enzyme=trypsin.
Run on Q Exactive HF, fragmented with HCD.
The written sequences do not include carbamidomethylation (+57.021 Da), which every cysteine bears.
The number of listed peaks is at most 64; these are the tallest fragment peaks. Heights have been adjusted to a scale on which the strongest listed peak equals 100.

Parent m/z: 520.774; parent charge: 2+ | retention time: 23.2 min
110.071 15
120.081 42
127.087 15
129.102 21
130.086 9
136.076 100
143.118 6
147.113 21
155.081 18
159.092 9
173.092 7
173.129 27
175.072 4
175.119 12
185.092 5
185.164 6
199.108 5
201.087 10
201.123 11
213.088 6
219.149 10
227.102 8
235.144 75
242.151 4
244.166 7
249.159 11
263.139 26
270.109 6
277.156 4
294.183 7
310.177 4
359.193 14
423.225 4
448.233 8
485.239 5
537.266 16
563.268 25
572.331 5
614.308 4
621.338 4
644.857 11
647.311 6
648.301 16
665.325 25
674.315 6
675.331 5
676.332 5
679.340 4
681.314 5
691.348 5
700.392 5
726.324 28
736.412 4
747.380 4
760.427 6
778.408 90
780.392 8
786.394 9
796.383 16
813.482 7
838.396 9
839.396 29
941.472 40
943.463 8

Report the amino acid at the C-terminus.
Lysine (K).

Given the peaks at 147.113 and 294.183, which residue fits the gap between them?
Observed difference: 147.070. Matching residue: phenylalanine (F). Residue mass: 147.068.

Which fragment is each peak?
147.113 → y1 +K
294.183 → y2 +F
423.225 → y3 +E
537.266 → y4 +N
665.325 → y5 +Q
778.408 → y6 +L
941.472 → y7 +Y
263.139 → b2 +VY
129.102 → y1-H2O
130.086 → y1-NH3
277.156 → y2-NH3
647.311 → y5-H2O
648.301 → y5-NH3
235.144 → a2
242.151 → internal-LQ
485.239 → internal-LQNE
120.081 → imm(F)
136.076 → imm(Y)

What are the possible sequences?
VYLQNEFK - 0.99

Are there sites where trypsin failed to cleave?
It has none.